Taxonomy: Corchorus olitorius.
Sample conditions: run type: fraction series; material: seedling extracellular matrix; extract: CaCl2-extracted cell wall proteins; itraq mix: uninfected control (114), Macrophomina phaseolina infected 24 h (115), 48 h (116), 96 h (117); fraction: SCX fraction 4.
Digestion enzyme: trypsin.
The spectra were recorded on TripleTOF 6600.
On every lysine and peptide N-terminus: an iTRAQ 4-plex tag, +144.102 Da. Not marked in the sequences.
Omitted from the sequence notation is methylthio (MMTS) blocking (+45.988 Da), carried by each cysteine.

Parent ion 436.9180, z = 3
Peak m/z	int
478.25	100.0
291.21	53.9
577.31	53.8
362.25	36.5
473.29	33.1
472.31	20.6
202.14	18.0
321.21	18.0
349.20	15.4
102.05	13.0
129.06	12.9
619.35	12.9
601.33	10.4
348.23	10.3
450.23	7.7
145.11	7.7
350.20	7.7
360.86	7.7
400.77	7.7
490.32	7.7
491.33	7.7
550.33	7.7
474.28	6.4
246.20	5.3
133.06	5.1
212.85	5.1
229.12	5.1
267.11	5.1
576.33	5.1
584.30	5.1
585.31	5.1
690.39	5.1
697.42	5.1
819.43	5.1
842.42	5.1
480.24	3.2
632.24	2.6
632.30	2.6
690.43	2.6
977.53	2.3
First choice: GFEVIEQAK
Posterior probability: 0.99
Alternatives: none close
Mods: only the fixed ones
Formula: C54[13C]6H97N13[15N]2O17
Calculated monoisotopic mass: 1307.7329 Da
Explained intensity: 64%
Bond coverage: 7 of 8
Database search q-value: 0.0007
Observed mass: 1307.732 Da
Residues whose order the peaks leave open: G1-F2
Identified fragments:
m/z 291.21: y1
m/z 321.21: a2
m/z 349.20: b2
m/z 362.25: y2
m/z 473.29: y3-NH3
m/z 478.25: b3
m/z 490.32: y3
m/z 577.31: b4
m/z 601.33: y4-H2O
m/z 619.35: y4
m/z 690.39: b5
m/z 819.43: b6